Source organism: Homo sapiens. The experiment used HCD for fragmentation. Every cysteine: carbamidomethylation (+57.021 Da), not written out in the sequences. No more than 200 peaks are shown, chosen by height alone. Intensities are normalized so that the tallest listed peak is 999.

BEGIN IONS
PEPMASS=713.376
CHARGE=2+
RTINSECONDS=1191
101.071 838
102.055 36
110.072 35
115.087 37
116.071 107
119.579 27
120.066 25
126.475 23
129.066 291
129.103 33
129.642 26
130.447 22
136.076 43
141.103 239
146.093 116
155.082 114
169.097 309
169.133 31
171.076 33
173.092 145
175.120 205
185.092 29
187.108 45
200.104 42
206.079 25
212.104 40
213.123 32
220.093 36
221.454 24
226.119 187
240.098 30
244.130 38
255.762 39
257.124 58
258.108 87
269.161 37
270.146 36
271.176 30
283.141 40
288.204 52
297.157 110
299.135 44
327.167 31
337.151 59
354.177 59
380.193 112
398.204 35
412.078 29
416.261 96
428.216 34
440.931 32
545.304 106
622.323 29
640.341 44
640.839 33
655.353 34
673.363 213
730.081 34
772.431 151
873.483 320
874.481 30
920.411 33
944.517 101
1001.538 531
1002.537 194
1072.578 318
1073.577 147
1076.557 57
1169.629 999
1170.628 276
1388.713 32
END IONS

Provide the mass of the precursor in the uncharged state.
Computed: 1424.737 Da. Method: (m/z − 1.00728) × 2.

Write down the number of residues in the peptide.
It contains 14 residues.

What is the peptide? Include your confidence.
{"GAQPAGATVQEQLR": "99%"}

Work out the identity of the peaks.
175.120 (y1 +R) | 288.204 (y2 +L) | 416.261 (y3 +Q) | 545.304 (y4 +E) | 673.363 (y5 +Q) | 772.431 (y6 +V) | 873.483 (y7 +T) | 944.517 (y8 +A) | 1001.538 (y9 +G) | 1072.578 (y10 +A) | 1169.629 (y11 +P) | 129.066 (b2 +GA) | 257.124 (b3 +Q) | 354.177 (b4 +P) | 271.176 (y2-NH3) | 655.353 (y5-H2O) | 640.341 (y12-H2O^2+) | 240.098 (b3-NH3) | 337.151 (b4-NH3) | 101.071 (a2) | 141.103 (int. PA-CO) | 155.082 (int. AT-H2O) | 169.097 (int. PA) | 173.092 (int. AT) | 200.104 (int. AQ) | 226.119 (int. QP) | 258.108 (int. QE) | 297.157 (int. AQP) | 398.204 (int. PAGAT) | 102.055 (Imm-E) | 640.839 (y12-H2O^2+ iso1) | 874.481 (y7 iso1) | 1002.537 (y9 iso1) | 1073.577 (y10 iso1) | 1170.628 (y11 iso1)

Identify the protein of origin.
5'-3' exonuclease PLD4 (PLD4, Q96BZ4), residues 465 to 478.

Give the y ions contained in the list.
y1, y2, y3, y4, y5, y6, y7, y8, y9, y10 and y11.